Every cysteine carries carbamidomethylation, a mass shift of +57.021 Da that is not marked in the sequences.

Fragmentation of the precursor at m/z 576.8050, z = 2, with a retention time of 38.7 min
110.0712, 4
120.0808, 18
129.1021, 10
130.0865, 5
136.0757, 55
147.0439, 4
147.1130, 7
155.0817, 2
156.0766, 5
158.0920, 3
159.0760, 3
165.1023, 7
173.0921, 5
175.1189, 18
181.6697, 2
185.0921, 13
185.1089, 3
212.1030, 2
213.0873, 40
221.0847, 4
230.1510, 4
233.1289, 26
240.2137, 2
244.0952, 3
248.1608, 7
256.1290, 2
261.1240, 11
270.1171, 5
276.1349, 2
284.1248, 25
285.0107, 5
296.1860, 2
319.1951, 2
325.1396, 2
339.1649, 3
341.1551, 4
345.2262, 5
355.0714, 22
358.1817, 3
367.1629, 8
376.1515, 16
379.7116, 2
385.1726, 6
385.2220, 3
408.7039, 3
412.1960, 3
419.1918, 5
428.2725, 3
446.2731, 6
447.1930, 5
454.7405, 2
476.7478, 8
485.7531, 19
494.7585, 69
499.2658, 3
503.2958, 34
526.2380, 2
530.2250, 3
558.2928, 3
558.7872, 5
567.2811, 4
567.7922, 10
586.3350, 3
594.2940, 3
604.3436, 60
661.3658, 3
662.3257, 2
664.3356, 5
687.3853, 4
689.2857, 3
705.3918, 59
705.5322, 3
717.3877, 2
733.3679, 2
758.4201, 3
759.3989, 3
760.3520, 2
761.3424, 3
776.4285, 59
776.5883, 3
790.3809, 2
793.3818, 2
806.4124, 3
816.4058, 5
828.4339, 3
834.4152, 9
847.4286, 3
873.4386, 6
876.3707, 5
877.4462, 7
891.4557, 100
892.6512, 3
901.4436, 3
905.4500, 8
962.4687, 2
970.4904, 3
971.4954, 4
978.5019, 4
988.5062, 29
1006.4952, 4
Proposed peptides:
* RLDNFSTATK: 90%
Mods: none; Explained intensity: 11%; Backbone bonds with an ion: 6 of 9; Measured neutral mass: 1151.595 Da
Assignments:
120.0808  F immonium
129.1021  y1-H2O
567.7922  p-H2O++
834.4152  b7
905.4500  b8
248.1608  y2
147.1130  y1
130.0865  y1-NH3
816.4058  b7-H2O
1006.4952  b9
230.1510  y2-H2O
978.5019  y9-H2O
499.2658  b4
385.2220  b3
358.1817  b6-H2O++
806.4124  a7
408.7039  b7-H2O++
733.3679  b6
319.1951  y3
Probable second peptide in the scan: YPDATTGTAVR [z=2] - y1 175.1189, b2 261.1240, y3 345.2262, b3 376.1515, y4 446.2731, y5 503.2958, y6 604.3436, y7 705.3918, y8 776.4285, y9 891.4557, y10 988.5062

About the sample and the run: The sample was sourced from Mycobacterium tuberculosis H37Rv. Digestion protease: trypsin. Run on Orbitrap Eclipse.